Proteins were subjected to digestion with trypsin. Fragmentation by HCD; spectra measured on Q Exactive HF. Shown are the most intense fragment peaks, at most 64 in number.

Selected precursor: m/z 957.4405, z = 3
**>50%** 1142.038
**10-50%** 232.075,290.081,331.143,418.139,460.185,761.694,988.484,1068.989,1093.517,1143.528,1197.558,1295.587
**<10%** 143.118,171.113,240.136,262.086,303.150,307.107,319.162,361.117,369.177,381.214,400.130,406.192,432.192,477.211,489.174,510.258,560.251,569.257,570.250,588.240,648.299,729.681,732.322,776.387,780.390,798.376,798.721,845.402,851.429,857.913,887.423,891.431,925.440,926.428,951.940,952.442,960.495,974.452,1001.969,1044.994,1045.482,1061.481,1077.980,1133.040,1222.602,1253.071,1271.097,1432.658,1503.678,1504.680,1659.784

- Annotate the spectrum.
  y(3)+ +GDK at 319.162; y(4)+ +S at 406.192; y(5)+ +Y at 569.257; y(6)+ +Y at 732.322; y(7)+ +I at 845.402; y(8)+ +E at 974.452; y(9)+ +S at 1061.481; y(11)+ +PH at 1295.587; y(11)++ at 648.299; y(12)+ +H at 1432.658; y(13)+ +A at 1503.678; y(15)+ +GV at 1659.784; y(16)++ +N at 887.423; y(17)++ +E at 951.940; y(19)++ +SV at 1044.994; y(20)++ +P at 1093.517; y(21)++ +P at 1142.038; b(2)+ +VA at 171.113; b(3)+ +C[Carbamidomethyl] at 331.143; b(4)+ +E at 460.185; b(5)+ +Q at 588.240; y(21)-H2O++ at 1133.040; y(22)-NH3++ at 1197.558; a(2)+ at 143.118; a(3)+ at 303.150; a(4)+ at 432.192; a(5)+ at 560.251; int AC[Carbamidomethyl] at 232.075; int C[Carbamidomethyl]E-CO at 262.086; int C[Carbamidomethyl]E at 290.081; int AC[Carbamidomethyl]E at 361.117; int PPSV at 381.214; int C[Carbamidomethyl]EQ-H2O at 400.130; int C[Carbamidomethyl]EQ at 418.139; int AC[Carbamidomethyl]EQ at 489.174; int PPSVE at 510.258; y(17)++ M+1 at 952.442; y(13)+ M+1 at 1504.680

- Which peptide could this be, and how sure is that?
  VAC[Carbamidomethyl]EQPPSVENGVAHPHSEIYYSGDK
Probability correct: 99%

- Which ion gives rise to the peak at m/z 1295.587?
  m/z 1295.587, ion y(11)+, the last 11 residues (PHSEIYYSGDK), charge 1+.